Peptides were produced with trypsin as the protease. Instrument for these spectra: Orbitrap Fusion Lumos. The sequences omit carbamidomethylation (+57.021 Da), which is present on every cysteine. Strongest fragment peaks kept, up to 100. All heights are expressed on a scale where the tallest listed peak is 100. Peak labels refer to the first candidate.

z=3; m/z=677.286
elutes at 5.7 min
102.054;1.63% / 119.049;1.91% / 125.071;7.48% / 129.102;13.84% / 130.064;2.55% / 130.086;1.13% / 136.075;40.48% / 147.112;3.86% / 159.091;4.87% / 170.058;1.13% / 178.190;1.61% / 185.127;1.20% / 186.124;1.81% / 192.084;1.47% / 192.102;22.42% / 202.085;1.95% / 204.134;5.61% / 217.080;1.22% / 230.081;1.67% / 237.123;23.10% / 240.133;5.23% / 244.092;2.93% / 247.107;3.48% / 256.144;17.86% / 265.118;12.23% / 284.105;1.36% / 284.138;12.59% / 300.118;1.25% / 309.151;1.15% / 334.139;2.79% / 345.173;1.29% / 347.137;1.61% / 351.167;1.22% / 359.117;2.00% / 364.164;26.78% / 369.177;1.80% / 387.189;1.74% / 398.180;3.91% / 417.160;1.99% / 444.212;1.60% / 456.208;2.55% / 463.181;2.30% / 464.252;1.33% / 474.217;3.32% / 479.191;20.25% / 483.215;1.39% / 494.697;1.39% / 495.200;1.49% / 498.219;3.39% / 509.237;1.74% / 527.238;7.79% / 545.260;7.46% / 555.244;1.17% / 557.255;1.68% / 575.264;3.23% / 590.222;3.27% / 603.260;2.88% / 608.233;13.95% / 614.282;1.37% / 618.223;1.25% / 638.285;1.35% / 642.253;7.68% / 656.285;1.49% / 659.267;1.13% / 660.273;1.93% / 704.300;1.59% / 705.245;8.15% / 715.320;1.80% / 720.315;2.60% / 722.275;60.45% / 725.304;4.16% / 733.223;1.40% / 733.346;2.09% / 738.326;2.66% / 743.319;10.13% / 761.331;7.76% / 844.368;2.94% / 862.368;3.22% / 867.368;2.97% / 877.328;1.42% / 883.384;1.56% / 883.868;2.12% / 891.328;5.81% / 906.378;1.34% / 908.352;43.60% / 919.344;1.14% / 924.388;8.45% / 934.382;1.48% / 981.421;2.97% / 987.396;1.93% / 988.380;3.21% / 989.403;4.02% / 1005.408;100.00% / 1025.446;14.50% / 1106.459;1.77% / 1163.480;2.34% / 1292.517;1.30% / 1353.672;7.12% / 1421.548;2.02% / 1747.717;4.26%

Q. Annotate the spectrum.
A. 102.054 is Imm-E | 129.102 is y1-H2O | 130.086 is y1-NH3 | 136.075 is Imm-Y | 147.112 is y1 | 159.091 is Imm-W | 186.124 is y2-H2O | 204.134 is y2 | 217.080 is internal-SE | 237.123 is a2 | 244.092 is internal-NE | 247.107 is b2-H2O | 256.144 is internal-PW-CO | 265.118 is b2 | 284.138 is internal-PW | 334.139 is b3-H2O | 345.173 is internal-SEK | 347.137 is y3-NH3 | 359.117 is internal-NED | 364.164 is y3 | 369.177 is internal-EKE-H2O | 387.189 is internal-EKE | 398.180 is internal-PWN | 417.160 is internal-EEGT | 463.181 is b4-H2O | 474.217 is internal-SEKE | 479.191 is y4 | 494.697 is y8-NH3²⁺ | 495.200 is y8-NH3²⁺ iso1 | 590.222 is y5-H2O | 608.233 is y5 | 642.253 is internal-PWNED | 705.245 is y6-NH3 | 720.315 is b6-H2O | 722.275 is y6 | 738.326 is b6 | 867.368 is b7 | 891.328 is y7-NH3 | 906.378 is b8-H2O | 908.352 is y7 | 924.388 is b8 | 987.396 is y8-H2O | 988.380 is y8-NH3 | 1005.408 is y8 | 1025.446 is b9 | 1106.459 is y9 | 1163.480 is y10 | 1292.517 is y11 | 1421.548 is y12 | 1747.717 is y15-H2O

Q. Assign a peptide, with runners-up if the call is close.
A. YTSEKEEGTPWNEDCGK, probability 99%

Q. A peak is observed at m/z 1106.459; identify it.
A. m/z 1106.459 is assigned as y9, that is, the last 9 residues (TPWNEDCGK), charge 1+.